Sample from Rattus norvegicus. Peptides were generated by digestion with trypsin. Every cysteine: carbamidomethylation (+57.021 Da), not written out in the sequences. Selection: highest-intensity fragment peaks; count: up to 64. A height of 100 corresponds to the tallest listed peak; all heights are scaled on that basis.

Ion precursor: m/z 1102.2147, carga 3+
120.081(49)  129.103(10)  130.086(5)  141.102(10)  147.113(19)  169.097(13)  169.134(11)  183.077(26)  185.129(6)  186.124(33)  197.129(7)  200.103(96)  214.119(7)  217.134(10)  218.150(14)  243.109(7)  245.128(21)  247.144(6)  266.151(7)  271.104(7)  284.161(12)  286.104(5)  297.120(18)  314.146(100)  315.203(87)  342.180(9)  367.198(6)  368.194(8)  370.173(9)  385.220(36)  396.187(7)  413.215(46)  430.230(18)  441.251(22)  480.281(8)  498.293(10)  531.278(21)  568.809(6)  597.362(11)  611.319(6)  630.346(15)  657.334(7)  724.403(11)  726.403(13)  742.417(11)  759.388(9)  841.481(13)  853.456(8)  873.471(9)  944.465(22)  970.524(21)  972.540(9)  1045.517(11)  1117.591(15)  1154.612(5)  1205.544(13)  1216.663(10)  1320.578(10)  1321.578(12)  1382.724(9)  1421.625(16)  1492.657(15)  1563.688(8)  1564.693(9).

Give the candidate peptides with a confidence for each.
AQNVPFPVSTLVEFVIAATDCTGQEVTDPAK
Certainty: 0.99
Other contenders: none close

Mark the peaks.
y1+ at 147.113; y2+ at 218.150; y3+ at 315.203; y4+ at 430.230; y5+ at 531.278; y6+ at 630.346; y7+ at 759.388; y9+ at 944.465; y10+ at 1045.517; y11+ at 1205.544; y12+ at 1320.578; y13+ at 1421.625; y14+ at 1492.657; y15+ at 1563.688; b2+ at 200.103; b3+ at 314.146; b4+ at 413.215; b6+ at 657.334; b8+ at 853.456; b11+ at 1154.612; b13+ at 1382.724; y1-H2O+ at 129.103; y1-NH3+ at 130.086; b2-NH3+ at 183.077; b3-NH3+ at 297.120; b4-NH3+ at 396.187; a4+ at 385.220; int(PA-CO) at 141.102; int(PA) at 169.097; int(VP-CO) at 169.134; int(IA) at 185.129; int(NV-CO) at 186.124; int(VP) at 197.129; int(NV) at 214.119; int(PF-CO) at 217.134; int(QN) at 243.109; int(PF) at 245.128; int(FV) at 247.144; int(PVS-H2O) at 266.151; int(PVS) at 284.161; int(QNV) at 342.180; int(VPFP) at 441.251; int(PVSTL) at 498.293; int(PVSTLV) at 597.362; immonium F at 120.081; y12+ isotope at 1321.578; y15+ isotope at 1564.693

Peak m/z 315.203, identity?
m/z 315.203: y3+, the last 3 residues (PAK), charge 1+.